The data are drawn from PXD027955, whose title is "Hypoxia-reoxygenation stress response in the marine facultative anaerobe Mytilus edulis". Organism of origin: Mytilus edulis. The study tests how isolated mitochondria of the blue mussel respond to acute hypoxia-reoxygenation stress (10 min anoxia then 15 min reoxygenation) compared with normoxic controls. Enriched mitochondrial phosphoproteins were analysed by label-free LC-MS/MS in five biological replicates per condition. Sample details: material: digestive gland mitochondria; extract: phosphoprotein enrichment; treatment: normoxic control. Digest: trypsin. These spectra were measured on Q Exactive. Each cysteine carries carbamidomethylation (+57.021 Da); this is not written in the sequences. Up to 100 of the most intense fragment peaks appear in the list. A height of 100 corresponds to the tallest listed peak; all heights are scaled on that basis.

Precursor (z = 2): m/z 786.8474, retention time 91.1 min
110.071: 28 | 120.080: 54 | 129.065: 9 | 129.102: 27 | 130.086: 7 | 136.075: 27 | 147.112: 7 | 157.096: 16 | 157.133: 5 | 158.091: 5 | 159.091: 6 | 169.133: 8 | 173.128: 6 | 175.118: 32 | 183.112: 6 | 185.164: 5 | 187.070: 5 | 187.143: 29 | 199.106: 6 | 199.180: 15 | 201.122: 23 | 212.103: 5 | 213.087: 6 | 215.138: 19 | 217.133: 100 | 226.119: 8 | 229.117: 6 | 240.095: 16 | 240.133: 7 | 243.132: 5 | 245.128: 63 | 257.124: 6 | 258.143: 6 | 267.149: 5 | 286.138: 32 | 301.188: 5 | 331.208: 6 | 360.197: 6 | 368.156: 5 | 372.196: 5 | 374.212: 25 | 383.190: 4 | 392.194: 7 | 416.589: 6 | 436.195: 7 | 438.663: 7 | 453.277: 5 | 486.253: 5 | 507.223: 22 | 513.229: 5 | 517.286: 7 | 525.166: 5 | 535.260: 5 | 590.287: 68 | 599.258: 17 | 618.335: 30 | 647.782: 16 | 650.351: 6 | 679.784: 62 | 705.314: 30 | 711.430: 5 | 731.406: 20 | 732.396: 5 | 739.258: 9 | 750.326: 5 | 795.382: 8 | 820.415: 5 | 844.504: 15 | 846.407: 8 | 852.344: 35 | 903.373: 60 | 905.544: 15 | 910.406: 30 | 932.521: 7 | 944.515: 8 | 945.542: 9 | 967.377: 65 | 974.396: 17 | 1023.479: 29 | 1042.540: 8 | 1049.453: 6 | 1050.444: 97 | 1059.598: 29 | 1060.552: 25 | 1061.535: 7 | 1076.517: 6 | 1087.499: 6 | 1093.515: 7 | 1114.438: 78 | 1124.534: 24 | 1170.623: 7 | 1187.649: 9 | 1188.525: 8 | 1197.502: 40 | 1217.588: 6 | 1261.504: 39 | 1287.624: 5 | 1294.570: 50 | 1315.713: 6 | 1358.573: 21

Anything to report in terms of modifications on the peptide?
Yes, it bears oxidation on M7.

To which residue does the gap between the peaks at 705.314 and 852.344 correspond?
The residue mass of methionine (M) with oxidation is 147.035, which matches the gap of 147.030.

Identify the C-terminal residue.
Arginine, symbol R.

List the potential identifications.
LTPFFDM(+15.99)DSEAQR
Match confidence: 0.90

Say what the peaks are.
| m/z | ion |
|---|---|
| 175.118 | y1+ |
| 374.212 | y3+ |
| 590.287 | y5+ |
| 705.314 | y6+ |
| 852.344 | y7+ |
| 967.377 | y8+ |
| 1114.438 | y9+ |
| 1261.504 | y10+ |
| 1358.573 | y11+ |
| 679.784 | y11++ |
| 215.138 | b2+ |
| 158.091 | y1-NH3+ |
| 903.373 | y8-CH4SO+ |
| 1050.444 | y9-CH4SO+ |
| 1294.570 | y11-CH4SO+ |
| 647.782 | y11-CH4SO++ |
| 187.143 | a2+ |
| 392.194 | int. PFF |
| 507.223 | int. PFFD |
| 525.166 | int. FDM(+15.99)D |
| 120.080 | imm. F |

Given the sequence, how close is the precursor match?
The theoretical value, m/z 786.8536, yields a relative error of -7.9 ppm.

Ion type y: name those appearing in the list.
y1, y3, y5, y6, y7, y8, y9, y10 and y11.

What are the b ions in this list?
b2.

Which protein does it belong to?
General vesicular transport factor p115 (MEDL_51634, A0A8S3U061), residues 221 to 233.